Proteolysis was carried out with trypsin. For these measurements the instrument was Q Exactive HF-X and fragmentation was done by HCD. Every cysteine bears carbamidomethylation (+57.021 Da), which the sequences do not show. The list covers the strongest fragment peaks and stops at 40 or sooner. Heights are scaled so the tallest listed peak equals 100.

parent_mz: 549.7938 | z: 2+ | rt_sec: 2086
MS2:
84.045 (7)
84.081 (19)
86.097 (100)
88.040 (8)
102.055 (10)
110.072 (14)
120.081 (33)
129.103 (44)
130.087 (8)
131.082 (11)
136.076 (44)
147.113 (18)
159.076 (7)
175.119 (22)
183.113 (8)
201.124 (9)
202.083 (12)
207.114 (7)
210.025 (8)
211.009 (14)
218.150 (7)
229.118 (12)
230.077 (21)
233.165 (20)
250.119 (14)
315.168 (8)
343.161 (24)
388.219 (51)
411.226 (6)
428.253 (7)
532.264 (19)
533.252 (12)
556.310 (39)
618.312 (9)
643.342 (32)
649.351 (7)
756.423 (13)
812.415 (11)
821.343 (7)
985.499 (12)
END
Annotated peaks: immonium K-NH3 at 84.081; immonium L/I at 86.097; y1-H2O at 129.103; y1-NH3 at 130.087; y1 at 147.113; a2 at 201.124; int(N[Deamidated]N-CO) at 202.083; b2 at 229.118; int(N[Deamidated]N) at 230.077; a3 at 315.168; b3 at 343.161; y4 at 388.219; y6 at 556.310; y7 at 643.342; y8 at 756.423; y10 at 985.499
Interpretation: LN[Deamidated]NLSPAPGSK
Conf.: 98%
Next best: none close
Modifications: deamidation on N2 | Mass error: +1.2 ppm | Backbone bonds with an ion: 7 of 10 | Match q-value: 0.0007 | Residues the ladder does not order: P6-A7, P8-S10